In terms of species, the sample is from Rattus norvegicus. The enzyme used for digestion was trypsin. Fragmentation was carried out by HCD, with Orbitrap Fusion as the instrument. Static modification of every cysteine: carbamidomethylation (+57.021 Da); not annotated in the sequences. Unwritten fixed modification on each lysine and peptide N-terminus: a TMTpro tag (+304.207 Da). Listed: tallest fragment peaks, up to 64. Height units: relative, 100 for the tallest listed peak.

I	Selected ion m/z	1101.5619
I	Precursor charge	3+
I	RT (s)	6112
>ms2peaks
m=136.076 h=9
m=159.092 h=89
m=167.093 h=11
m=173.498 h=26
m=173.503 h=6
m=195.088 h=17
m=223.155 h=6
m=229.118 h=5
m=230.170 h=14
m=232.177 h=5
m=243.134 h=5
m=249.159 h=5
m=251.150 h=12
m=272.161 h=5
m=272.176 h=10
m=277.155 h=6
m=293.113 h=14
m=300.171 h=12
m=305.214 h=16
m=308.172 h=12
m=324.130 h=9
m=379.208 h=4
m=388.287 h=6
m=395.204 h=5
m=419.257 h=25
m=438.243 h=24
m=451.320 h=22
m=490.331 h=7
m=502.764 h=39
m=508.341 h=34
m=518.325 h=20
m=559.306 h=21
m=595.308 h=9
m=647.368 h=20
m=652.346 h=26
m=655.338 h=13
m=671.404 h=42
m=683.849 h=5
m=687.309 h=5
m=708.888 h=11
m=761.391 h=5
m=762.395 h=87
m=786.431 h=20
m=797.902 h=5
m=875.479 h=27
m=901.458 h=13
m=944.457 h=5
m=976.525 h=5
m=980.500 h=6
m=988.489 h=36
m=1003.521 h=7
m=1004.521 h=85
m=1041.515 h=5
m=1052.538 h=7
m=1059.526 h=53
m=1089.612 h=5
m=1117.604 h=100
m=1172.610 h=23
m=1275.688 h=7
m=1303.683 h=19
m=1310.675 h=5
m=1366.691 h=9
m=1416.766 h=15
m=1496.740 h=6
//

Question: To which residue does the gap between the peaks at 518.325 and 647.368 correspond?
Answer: The gap equals 129.043 and corresponds to glutamate (E), which has a residue mass of 129.043.

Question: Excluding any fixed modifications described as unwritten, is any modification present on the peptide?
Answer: No, nothing to report.

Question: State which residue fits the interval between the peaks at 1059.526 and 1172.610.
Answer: The two peaks differ by 113.084; this matches leucine or isoleucine (L/I), residue mass 113.084.

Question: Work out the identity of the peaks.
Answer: 451.320 -> y1 +K; 508.341 -> y2 +G; 671.404 -> y3 +Y; 786.431 -> y4 +D; 901.458 -> y5 +D; 988.489 -> y6 +S; 1059.526 -> y7 +A; 1172.610 -> y8 +L; 655.338 -> y9++ +H; 1366.691 -> y10 +G; 683.849 -> y10++; 797.902 -> y12++ +VE; 419.257 -> b1 +N; 518.325 -> b2 +V; 647.368 -> b3 +E; 762.395 -> b4 +D; 875.479 -> b5 +I; 1004.521 -> b6 +E; 1117.604 -> b7 +L; 1303.683 -> b8 +W; 1416.766 -> b9 +L; 1041.515 -> y7-H2O; 490.331 -> a2; 976.525 -> a6; 1089.612 -> a7; 1275.688 -> a8; 167.093 -> int. GH-CO; 195.088 -> int. GH; 223.155 -> int. HL-CO; 229.118 -> int. VE; 243.134 -> int. IE; 249.159 -> int. LY-CO; 251.150 -> int. HL; 272.161 -> int. LAS; 272.176 -> int. LW-CO; 277.155 -> int. LY; 293.113 -> int. YE; 300.171 -> int. LW; 308.172 -> int. GHL; 324.130 -> int. EGH; 379.208 -> int. GHLA; 136.076 -> imm. Y; 159.092 -> imm. W; 305.214 -> intact tag

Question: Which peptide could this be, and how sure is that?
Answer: NVEDIELWLYEVEGHLASDDYGK (99%)

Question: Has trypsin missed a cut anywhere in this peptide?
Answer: None.

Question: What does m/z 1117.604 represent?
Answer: mz=1117.604; ion=b7; description=the first 7 residues (NVEDIEL), charge 1+

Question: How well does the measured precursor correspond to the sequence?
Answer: Taking 1101.5619 as the calculated m/z, the error equals 0.0 ppm.

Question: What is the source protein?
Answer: Spectrin alpha chain, non-erythrocytic 1 (Sptan1, P16086), residues 686 to 708; the same sequence is also encoded elsewhere (other genes: 2).